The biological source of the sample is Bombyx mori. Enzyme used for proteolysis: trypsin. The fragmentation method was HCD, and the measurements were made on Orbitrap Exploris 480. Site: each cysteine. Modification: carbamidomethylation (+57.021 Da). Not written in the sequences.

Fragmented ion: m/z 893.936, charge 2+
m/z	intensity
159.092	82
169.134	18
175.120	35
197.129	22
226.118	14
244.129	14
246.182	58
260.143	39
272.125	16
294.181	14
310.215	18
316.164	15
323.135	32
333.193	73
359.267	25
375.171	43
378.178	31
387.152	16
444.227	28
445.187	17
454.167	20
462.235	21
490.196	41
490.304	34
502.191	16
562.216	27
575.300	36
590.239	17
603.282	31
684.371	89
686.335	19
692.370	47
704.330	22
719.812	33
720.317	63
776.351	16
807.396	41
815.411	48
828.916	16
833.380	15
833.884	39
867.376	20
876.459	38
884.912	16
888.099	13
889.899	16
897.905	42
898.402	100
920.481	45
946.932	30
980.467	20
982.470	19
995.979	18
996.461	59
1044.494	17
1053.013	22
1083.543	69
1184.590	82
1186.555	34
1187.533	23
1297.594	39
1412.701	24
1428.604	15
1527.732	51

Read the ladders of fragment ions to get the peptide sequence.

The uncharged mass of the precursor at m/z 893.936 (2+) is 1785.857 Da.

The y-ion series, read from the C-terminus, with a start of 19.018 (water plus a proton):
y2 246.182: +227.164 = a mass that would fit K + V
y3 359.267: +113.085 = L/I
y4 490.304: +131.037 = M
y6 692.370: +202.066 = a mass that would fit A + M, or D + S
y7 807.396: +115.026 = D
y8 920.481: +113.085 = L/I
y9 1083.543: +163.062 = Y
y10 1184.590: +101.047 = T
y12 1412.701: +228.111 = a mass that would fit D + L/I, or E + V, or M + P
y13 1527.732: +115.031 = D
Taking the last y ion from MH+ leaves 259.13 = a mass that would fit K + M

The b-ion series, read from the N-terminus, with a start of 1.007 (one proton):
b2 260.143: +259.136 = a mass that would fit K + M
b3 375.171: +115.028 = D
b4 490.196: +115.025 = D
b5 603.282: +113.086 = L/I
b6 704.330: +101.048 = T
b8 980.467: +276.137 = a mass that would fit L/I + Y
b ion 1428.604: +448.137 = an open gap
The last b ion falls 340.25 short of MH+ minus water, which corresponds to an open gap

Sequence with mass gaps: [gap 259.136]DDLTYLD[gap 202.066]ML[gap 227.164]. L = Leu or Ile.

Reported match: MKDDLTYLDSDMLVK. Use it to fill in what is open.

259.136: MK, 259.135 by calculation
202.066: SD, 202.059 by calculation
227.164: VK, 227.163 by calculation
Its calculated mass is 1785.853 Da, and the precursor gives 1785.857.

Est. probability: 99%
Ions assigned: 246.182: y2, 260.143: b2, 359.267: y3, 375.171: b3, 490.196: b4, 490.304: y4, 603.282: b5, 692.370: y6, 704.330: b6, 807.396: y7, 920.481: y8, 980.467: b8, 1083.543: y9, 1184.590: y10, 1412.701: y12, 1428.604: b12, 1527.732: y13